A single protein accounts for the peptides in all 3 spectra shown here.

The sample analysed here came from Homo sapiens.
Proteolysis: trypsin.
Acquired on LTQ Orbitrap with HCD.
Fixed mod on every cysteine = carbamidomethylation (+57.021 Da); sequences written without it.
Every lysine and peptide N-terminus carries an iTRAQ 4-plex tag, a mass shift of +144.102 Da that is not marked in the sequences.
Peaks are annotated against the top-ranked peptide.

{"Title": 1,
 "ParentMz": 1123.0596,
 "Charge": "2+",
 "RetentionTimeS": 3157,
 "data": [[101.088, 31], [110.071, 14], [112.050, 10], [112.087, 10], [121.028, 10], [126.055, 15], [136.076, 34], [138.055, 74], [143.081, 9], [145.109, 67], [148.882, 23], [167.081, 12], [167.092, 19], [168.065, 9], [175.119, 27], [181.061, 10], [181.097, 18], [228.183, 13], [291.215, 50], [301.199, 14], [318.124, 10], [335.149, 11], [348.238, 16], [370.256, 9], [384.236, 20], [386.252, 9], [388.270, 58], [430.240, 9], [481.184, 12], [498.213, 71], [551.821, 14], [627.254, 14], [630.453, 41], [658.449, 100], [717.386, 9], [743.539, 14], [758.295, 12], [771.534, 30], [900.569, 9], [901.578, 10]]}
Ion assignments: y1 +R at 175.119 | y2 +C at 335.149 | y3 +Y at 498.213 | y4 +E at 627.254 | y5 +M at 758.295 | b2 +IQ at 386.252 | b3 +K at 658.449 | b4 +L at 771.534 | b5 +E at 900.569 | y2-NH3 at 318.124 | y3-NH3 at 481.184 | a3 at 630.453 | a4 at 743.539 | immonium R-NH3 at 112.087 | immonium Y at 136.076 | intact tag at 145.109 | b5 M+1 at 901.578
Best match: IQKLESDVSAQMEYCR (prob. 99%)

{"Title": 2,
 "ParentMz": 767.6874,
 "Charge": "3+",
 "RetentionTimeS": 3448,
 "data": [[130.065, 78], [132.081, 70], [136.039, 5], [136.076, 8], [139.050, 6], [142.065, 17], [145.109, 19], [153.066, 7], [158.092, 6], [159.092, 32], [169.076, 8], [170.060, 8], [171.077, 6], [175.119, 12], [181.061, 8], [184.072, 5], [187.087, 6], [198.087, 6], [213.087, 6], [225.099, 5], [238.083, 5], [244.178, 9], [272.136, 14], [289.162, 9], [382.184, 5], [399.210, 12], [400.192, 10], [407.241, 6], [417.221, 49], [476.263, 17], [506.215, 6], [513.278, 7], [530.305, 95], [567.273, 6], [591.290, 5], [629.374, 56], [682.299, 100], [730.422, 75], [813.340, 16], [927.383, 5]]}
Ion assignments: y1 +R at 175.119 | y2 +N at 289.162 | y3 +Q at 417.221 | y4 +I at 530.305 | y5 +V at 629.374 | y6 +T at 730.422 | b1 +V at 244.178 | b2 +Y at 407.241 | b3 +C at 567.273 | b4 +D at 682.299 | b5 +M at 813.340 | b6 +N at 927.383 | y1-NH3 at 158.092 | y2-NH3 at 272.136 | y3-H2O at 399.210 | y3-NH3 at 400.192 | y4-NH3 at 513.278 | immonium Y at 136.076 | immonium W at 159.092 | intact tag at 145.109
Best match: VYCDMNTENGGWTVIQNR (prob. 99%)

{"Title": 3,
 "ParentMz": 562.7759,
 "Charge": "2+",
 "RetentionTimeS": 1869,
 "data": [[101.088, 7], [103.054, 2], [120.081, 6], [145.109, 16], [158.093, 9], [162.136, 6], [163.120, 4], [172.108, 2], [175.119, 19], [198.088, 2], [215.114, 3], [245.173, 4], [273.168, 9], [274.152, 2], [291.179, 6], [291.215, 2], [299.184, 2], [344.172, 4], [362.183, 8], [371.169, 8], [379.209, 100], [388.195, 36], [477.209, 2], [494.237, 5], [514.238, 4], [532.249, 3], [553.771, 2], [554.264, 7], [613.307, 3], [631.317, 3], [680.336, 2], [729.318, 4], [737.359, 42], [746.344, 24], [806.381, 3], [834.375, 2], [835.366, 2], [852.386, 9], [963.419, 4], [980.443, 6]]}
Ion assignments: y1 +R at 175.119 | y3 +FG at 379.209 | y4 +D at 494.237 | y6 +SV at 680.336 | y7 +G at 737.359 | y8 +D at 852.386 | b1 +Q at 273.168 | b2 +D at 388.195 | b4 +GS at 532.249 | b5 +V at 631.317 | b6 +D at 746.344 | y1-NH3 at 158.093 | y2-NH3 at 215.114 | y3-NH3 at 362.183 | y4-NH3 at 477.209 | y8-H2O at 834.375 | y8-NH3 at 835.366 | b2-NH3 at 371.169 | b4-H2O at 514.238 | b5-H2O at 613.307 | b6-NH3 at 729.318 | a1 at 245.173 | precursor-H2O^2 at 553.771 | precursor-NH3^2 at 554.264 | immonium F at 120.081 | intact tag at 145.109
Best match: QDGSVDFGR (prob. 99%)

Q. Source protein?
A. Fibrinogen beta chain (FGB, P02675).

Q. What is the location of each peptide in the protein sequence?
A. IQKLESDVSAQMEYCR (209-224), VYCDMNTENGGWTVIQNR (268-285), QDGSVDFGR (286-294).

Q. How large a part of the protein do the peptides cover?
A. 43 of its 491 residues (9%).